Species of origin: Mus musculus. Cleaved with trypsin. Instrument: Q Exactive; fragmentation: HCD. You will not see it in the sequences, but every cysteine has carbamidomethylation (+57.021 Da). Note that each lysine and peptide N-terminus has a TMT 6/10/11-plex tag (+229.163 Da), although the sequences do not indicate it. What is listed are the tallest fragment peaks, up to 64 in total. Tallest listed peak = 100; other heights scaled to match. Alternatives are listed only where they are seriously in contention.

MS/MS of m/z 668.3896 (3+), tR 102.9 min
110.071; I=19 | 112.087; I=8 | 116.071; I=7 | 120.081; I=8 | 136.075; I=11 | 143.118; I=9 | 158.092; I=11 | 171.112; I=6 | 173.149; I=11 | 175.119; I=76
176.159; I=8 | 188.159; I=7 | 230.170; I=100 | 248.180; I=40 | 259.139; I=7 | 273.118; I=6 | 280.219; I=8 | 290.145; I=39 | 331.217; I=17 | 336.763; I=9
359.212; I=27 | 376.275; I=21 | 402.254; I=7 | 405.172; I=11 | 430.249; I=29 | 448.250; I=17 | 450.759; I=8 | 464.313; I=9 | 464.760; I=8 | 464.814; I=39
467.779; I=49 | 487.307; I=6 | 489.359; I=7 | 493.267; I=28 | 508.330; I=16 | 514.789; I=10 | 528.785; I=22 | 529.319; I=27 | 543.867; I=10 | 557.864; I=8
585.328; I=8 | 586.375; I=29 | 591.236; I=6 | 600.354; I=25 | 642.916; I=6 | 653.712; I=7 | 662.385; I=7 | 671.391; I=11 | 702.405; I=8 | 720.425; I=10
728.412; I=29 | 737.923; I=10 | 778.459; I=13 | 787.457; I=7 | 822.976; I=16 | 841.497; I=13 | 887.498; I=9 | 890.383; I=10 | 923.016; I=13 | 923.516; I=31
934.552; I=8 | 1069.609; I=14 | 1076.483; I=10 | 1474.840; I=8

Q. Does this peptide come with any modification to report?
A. No reportable modification.

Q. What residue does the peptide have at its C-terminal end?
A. R (arginine).

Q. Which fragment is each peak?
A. 112.087 = imm R-NH3; 143.118 = int. AV-CO; 158.092 = y1-NH3; 171.112 = int. AV; 175.119 = y1; 230.170 = tag ion; 259.139 = y2-NH3; 331.217 = a1; 359.212 = b1; 402.254 = a2; 430.249 = b2; 448.250 = y4; 467.779 = y6++; 487.307 = int. KE; 529.319 = b3; 586.375 = int. LDK; 600.354 = b4; 662.385 = prec-H2O+++; 671.391 = b5; 702.405 = y11++; 728.412 = b6; 737.923 = y12++; 778.459 = b11++; 787.457 = y13++; 822.976 = y14++; 841.497 = b7; 934.552 = y6; 1069.609 = b9; 1474.840 = y12

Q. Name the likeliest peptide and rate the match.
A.
1) EAVAAGLLDKETATR	0.99

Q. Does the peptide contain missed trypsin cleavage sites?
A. Yes, 1: after K10.

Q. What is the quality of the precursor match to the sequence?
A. +0.3 ppm, based on a calculated m/z of 668.3894.

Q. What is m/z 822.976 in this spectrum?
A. The signal at m/z 822.976 is annotated y14++: the last 14 residues (AVAAGLLDKETATR), charge 2+.

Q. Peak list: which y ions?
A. y1, y4, y6, y11, y12, y13 and y14.